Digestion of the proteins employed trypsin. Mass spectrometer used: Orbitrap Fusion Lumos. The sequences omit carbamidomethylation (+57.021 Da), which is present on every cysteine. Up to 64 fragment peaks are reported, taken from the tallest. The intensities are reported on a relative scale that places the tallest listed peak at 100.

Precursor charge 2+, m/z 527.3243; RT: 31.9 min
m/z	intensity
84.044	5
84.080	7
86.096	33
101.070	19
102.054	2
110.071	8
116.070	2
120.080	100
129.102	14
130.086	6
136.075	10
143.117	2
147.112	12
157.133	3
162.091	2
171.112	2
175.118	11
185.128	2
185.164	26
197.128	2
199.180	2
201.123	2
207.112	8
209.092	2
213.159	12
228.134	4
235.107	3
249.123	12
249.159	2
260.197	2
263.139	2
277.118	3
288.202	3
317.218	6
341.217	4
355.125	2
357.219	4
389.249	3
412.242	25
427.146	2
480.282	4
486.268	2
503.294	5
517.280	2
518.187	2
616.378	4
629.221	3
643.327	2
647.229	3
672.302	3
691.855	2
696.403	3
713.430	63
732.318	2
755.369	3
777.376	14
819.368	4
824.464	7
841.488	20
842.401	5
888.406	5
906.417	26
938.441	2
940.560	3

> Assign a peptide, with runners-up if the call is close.
IVQPLNTIR, probability 99%

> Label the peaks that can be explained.
* 84.044 = imm Q-NH3
* 86.096 = imm L/I
* 101.070 = imm Q
* 175.118 = y1
* 185.164 = a2
* 213.159 = b2
* 228.134 = internal VQ
* 288.202 = y2
* 341.217 = b3
* 357.219 = y6++
* 389.249 = y3
* 412.242 = y7-H2O++
* 486.268 = y4-NH3
* 503.294 = y4
* 616.378 = y5
* 696.403 = y6-NH3
* 713.430 = y6
* 824.464 = y7-NH3
* 841.488 = y7
* 940.560 = y8

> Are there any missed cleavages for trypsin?
Missed sites: 0.

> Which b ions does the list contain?
b2 and b3.

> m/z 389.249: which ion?
m/z 389.249 is assigned as y3, that is, the last 3 residues (TIR), charge 1+.

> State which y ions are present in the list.
y1, y2, y3, y4, y5, y6, y7 and y8.